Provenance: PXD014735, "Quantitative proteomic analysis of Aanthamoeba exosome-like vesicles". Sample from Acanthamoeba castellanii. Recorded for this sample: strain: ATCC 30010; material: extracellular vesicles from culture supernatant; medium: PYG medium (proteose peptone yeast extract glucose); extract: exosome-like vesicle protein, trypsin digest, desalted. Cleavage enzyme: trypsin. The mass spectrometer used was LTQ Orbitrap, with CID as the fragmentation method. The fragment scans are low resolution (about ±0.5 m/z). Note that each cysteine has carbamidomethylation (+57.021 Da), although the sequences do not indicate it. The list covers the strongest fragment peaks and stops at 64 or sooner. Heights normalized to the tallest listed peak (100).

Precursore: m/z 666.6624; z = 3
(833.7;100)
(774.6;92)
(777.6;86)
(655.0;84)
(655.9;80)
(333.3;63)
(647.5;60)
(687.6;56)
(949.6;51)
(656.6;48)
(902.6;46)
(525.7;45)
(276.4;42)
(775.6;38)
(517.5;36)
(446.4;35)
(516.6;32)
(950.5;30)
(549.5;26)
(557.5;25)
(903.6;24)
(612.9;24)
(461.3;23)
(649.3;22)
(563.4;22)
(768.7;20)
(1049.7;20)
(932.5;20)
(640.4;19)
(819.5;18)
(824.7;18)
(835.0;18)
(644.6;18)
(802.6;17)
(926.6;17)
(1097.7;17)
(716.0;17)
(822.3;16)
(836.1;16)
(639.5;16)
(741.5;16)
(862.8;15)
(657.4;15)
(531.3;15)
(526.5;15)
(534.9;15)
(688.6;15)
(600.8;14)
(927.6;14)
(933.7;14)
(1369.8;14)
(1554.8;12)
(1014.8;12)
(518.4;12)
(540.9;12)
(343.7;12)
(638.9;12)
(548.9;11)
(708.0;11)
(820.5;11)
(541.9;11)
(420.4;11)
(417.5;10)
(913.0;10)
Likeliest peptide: TGAGNANAYEFQSGLAIWK
Confidence in the match: almost certain
Molecular formula: C90H132N24O28; Calculated monoisotopic mass: 1996.9643 Da; Matched intensity: 54%; Cleavages seen: 8 of 18; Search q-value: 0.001; Source protein: Leucine-binding protein domain-containing protein (ACA1_279470, L8H749); Organism: Acanthamoeba castellanii; Observed mass: 1996.965 Da
Fragment assignments: y2 at 333.3, y3 at 446.4, y9-18(2+) at 516.6, y4 at 517.5, y4 iso1 at 518.4, y9(2+) at 525.7, b11(2+) at 548.9, b12(2+) at 612.9, b8-18 at 639.5, b8-17 at 640.4, b13-18(2+) at 647.5, b13(2+) at 656.6, y6 at 687.6, y6 iso1 at 688.6, b15(2+) at 741.5, y7 at 774.6, y7 iso1 at 775.6, b17-18(2+) at 824.7, b17(2+) at 833.7, y8 at 902.6, y8 iso1 at 903.6, b18(2+) at 926.6, b10-17 at 932.5, b10-17 iso1 at 933.7, b10 at 949.6, b10 iso1 at 950.5, y9 at 1049.7